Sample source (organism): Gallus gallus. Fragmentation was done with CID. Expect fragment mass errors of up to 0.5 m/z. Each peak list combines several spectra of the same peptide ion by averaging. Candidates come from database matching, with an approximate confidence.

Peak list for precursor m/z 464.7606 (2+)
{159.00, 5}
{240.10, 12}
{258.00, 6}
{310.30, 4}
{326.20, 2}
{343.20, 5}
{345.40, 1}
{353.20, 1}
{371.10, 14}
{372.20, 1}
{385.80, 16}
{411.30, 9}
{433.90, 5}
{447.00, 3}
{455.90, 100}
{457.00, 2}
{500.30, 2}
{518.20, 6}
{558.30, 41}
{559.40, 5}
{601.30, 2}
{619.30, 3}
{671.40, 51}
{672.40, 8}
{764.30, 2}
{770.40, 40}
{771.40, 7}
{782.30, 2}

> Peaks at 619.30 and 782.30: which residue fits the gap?
Spacing 163.00 -> tyrosine (Y), residue mass 163.06.

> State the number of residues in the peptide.
Length: 8 residues.

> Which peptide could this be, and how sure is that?
GTVLFTYK
Assignment confidence: near certain

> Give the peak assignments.
| m/z | ion |
|---|---|
| 310.30 | y2 |
| 411.30 | y3 |
| 558.30 | y4 |
| 671.40 | y5 |
| 770.40 | y6 |
| 385.80 | y6(2+) |
| 159.00 | b2 |
| 258.00 | b3 |
| 371.10 | b4 |
| 518.20 | b5 |
| 619.30 | b6 |
| 782.30 | b7 |
| 240.10 | b3-H2O |
| 353.20 | b4-H2O |
| 500.30 | b5-H2O |
| 601.30 | b6-H2O |
| 343.20 | a4 |
| 455.90 | p-H2O(2+) |
| 372.20 | b4+i |
| 559.40 | y4+i |
| 672.40 | y5+i |
| 771.40 | y6+i |

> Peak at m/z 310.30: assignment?
m/z 310.30 represents y2, namely the last 2 residues (YK), charge 1+.

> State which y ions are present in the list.
y2, y3, y4, y5 and y6.

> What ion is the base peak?
m/z: 455.90 | Ion: p-H2O(2+) | Description: the whole peptide after loss of water